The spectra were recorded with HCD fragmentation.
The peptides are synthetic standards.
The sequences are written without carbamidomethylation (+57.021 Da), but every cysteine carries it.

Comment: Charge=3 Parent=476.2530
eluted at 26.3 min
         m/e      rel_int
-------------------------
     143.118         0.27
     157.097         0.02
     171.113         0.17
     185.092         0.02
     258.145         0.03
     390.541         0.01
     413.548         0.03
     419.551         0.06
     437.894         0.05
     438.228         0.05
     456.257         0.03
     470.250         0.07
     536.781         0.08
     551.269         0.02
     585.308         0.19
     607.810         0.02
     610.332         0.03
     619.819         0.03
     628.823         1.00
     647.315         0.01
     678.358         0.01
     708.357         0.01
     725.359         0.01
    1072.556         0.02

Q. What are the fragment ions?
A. y4 = 456.257, y6 +GP = 610.332, y7 +D = 725.359, y10 +PHL = 1072.556, y10²⁺ = 536.781, y11²⁺ +P = 585.308, y11³⁺ = 390.541, y12²⁺ +S = 628.823, y12³⁺ = 419.551, y13²⁺ +V = 678.358, b2 +AV = 171.113, b3 +S = 258.145, y12-H2O²⁺ = 619.819, a2 = 143.118, p-H2O³⁺ = 470.250, int. SP-CO = 157.097, int. SP = 185.092

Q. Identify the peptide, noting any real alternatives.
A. AVSPPHLDGPPSPR 99%